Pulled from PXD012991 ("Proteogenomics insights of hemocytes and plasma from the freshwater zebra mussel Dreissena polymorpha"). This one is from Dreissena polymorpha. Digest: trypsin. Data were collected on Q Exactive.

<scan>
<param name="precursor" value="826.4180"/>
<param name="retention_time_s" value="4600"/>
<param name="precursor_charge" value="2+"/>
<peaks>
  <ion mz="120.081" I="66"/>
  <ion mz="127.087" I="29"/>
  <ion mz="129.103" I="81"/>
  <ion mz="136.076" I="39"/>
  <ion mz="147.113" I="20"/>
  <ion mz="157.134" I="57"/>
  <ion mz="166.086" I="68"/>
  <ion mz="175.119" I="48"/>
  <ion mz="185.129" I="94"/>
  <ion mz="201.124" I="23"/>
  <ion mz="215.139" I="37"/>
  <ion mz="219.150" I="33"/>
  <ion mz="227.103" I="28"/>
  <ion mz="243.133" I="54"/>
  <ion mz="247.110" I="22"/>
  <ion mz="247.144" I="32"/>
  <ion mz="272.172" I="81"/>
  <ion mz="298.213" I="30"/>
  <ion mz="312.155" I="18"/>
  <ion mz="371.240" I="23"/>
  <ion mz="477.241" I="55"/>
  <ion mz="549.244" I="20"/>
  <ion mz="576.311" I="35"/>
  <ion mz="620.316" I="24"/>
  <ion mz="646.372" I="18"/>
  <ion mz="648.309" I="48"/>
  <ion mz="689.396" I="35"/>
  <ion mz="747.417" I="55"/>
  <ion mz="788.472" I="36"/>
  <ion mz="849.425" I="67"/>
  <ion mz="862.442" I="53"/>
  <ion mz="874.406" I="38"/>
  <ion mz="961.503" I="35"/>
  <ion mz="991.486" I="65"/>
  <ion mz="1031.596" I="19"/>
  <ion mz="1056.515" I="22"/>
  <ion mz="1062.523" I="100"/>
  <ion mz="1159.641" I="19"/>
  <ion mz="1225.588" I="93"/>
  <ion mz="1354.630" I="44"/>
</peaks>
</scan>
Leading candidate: ALLEYAEDTFQVPR
Estimated confidence: confident, 99%
Theoretical neutral mass: 1650.8253 Da; Mass error: -2.4 ppm; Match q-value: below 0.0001; Precursor neutral mass: 1650.821 Da; Order not shown by the fragments: A1-L2, F10-Q11
Peak identities:
m/z 175.119: y1
m/z 272.172: y2
m/z 371.240: y3
m/z 646.372: y5
m/z 747.417: y6
m/z 862.442: y7
m/z 991.486: y8
m/z 1062.523: y9
m/z 1225.588: y10
m/z 1354.630: y11
m/z 185.129: b2
m/z 298.213: b3
m/z 157.134: a2
m/z 215.139: LE-CO internal
m/z 243.133: LE internal
m/z 120.081: Imm-F
m/z 136.076: Imm-Y